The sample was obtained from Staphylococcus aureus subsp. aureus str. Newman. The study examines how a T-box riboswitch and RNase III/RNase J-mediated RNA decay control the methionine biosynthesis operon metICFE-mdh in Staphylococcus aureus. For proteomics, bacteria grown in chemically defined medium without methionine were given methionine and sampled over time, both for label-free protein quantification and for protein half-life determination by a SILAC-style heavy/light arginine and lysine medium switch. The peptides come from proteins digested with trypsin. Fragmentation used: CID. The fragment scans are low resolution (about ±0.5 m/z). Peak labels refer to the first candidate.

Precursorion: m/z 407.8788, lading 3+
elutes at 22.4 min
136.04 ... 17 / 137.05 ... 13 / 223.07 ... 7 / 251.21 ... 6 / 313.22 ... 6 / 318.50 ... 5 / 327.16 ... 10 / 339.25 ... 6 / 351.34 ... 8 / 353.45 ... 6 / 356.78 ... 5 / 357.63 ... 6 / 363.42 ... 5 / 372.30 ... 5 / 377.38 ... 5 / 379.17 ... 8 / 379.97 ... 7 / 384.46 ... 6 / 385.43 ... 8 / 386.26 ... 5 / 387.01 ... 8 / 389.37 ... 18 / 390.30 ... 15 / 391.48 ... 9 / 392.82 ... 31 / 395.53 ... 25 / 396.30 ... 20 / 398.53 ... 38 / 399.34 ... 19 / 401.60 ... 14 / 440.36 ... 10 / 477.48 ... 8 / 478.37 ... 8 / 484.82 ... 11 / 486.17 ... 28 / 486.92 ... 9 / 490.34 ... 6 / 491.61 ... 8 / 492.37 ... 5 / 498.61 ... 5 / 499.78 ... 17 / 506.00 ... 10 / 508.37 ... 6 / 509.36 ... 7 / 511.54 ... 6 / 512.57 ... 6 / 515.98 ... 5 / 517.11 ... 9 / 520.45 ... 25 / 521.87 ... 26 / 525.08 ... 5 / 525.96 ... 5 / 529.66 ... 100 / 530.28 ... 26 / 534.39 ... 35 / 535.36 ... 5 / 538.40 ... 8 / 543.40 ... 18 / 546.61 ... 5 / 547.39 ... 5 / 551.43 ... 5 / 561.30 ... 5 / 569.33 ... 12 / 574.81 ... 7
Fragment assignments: 136.04 -> immonium Y, 223.07 -> a2, 251.21 -> b2, 327.16 -> b5++, 440.36 -> y3, 484.82 -> b7++, 486.17 -> y7++, 529.66 -> y8++, 534.39 -> b8++, 569.33 -> y4
Match: YSK[+8.0142]EHEWVK[+8.0142]
Certainty: secure, 99%
Chemical formula: C44[13C]12H80N10[15N]4O16; Calculated monoisotopic mass: 1220.6161 Da; Precursor mass error: -1.2 ppm; Matched intensity: 29%; Cleavages seen: 6 of 8; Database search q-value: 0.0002; Organism: Staphylococcus aureus; Neutral mass: 1220.615 Da